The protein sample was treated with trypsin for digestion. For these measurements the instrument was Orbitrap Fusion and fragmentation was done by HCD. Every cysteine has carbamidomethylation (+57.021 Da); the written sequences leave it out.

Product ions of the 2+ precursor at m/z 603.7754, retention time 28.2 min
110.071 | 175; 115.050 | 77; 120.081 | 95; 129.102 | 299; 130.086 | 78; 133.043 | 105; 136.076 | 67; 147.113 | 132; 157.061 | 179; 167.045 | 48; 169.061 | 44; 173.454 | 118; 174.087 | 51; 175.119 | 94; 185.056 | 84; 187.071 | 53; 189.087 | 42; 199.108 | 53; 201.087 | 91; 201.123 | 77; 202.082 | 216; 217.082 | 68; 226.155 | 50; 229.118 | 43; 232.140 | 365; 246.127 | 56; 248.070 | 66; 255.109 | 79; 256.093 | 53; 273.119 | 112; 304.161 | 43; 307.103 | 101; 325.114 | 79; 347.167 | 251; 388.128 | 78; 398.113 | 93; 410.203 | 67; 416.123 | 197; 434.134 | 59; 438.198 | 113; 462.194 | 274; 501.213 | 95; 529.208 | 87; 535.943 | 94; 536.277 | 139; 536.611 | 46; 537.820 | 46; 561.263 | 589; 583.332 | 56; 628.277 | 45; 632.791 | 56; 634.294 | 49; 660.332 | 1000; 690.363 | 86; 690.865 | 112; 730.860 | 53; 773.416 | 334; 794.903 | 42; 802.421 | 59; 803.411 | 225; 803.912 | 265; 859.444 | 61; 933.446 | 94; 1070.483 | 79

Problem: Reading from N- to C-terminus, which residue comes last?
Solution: Arginine, R.

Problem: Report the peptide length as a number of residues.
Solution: The peptide has 11 residues.

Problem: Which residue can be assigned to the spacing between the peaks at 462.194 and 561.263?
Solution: Between the peaks lies a gap of 99.069, matching valine (V), for which the residue mass is 99.068.

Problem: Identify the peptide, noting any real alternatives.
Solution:
* EGSCIVVDN[Deamidated]GR: 99%

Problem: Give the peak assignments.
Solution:
175.119  y1
232.140  y2
347.167  y3
462.194  y4
561.263  y5
660.332  y6
773.416  y7
933.446  y8
187.071  b2
434.134  b4
169.061  b2-H2O
256.093  b3-H2O
416.123  b4-H2O
529.208  b5-H2O
628.277  b6-H2O
248.070  internal SC
133.043  immonium C(cam)

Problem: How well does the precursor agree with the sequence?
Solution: That is an error of +1.3 ppm, since the calculated m/z is 603.7746.

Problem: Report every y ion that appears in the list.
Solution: y1, y2, y3, y4, y5, y6, y7 and y8.

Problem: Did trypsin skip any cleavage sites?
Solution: None.